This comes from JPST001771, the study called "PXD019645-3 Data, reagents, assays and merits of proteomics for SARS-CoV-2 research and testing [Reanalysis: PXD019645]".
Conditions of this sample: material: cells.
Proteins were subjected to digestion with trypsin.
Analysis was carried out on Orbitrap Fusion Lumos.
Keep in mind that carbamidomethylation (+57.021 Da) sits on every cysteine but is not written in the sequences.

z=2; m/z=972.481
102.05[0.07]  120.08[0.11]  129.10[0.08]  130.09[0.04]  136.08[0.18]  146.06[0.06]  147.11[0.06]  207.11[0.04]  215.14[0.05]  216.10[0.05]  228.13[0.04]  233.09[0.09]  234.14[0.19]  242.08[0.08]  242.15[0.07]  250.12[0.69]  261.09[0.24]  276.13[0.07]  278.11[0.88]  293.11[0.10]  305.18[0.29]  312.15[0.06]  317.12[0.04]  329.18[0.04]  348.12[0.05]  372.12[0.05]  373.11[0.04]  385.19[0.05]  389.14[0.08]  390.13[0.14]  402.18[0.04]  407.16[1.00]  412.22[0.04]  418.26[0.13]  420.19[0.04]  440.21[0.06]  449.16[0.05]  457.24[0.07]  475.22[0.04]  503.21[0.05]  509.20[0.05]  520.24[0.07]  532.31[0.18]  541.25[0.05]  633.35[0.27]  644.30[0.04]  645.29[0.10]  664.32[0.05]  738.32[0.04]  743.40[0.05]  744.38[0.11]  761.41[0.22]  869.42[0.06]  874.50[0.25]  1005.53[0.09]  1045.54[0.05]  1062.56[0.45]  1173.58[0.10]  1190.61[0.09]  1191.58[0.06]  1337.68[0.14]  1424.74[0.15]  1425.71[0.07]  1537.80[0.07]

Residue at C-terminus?
It is lysine (K).

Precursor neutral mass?
1942.947 Da, i.e. (m/z − 1.00728) × 2.

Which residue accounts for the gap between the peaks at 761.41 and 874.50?
Gap of 113.09 observed, consistent with residue mass 113.08 for leucine or isoleucine (L/I).

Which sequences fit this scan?
1. NYELSFQGMIQTNIASK (99%)

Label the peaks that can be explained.
102.05 = immonium E, 120.08 = immonium F, 129.10 = y1-H2O, 130.09 = y1-NH3, 136.08 = immonium Y, 147.11 = y1, 216.10 = int TN, 228.13 = int NI, 234.14 = y2, 242.15 = int IQ, 250.12 = a2, 261.09 = b2-NH3, 276.13 = int FQ, 278.11 = b2, 293.11 = int YE, 305.18 = y3, 317.12 = int QGM, 329.18 = int TNI, 389.14 = b3-H2O, 390.13 = b3-NH3, 407.16 = b3, 418.26 = y4, 420.19 = int SFQG, 457.24 = int IQTN, 503.21 = b4-NH3, 520.24 = b4, 532.31 = y5, 633.35 = y6, 743.40 = y7-H2O, 744.38 = y7-NH3, 761.41 = y7, 874.50 = y8, 1005.53 = y9, 1045.54 = y10-NH3, 1062.56 = y10, 1173.58 = y11-NH3, 1190.61 = y11, 1337.68 = y12, 1537.80 = y14

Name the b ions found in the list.
b2, b3 and b4.

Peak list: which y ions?
y1, y2, y3, y4, y5, y6, y7, y8, y9, y10, y11, y12 and y14.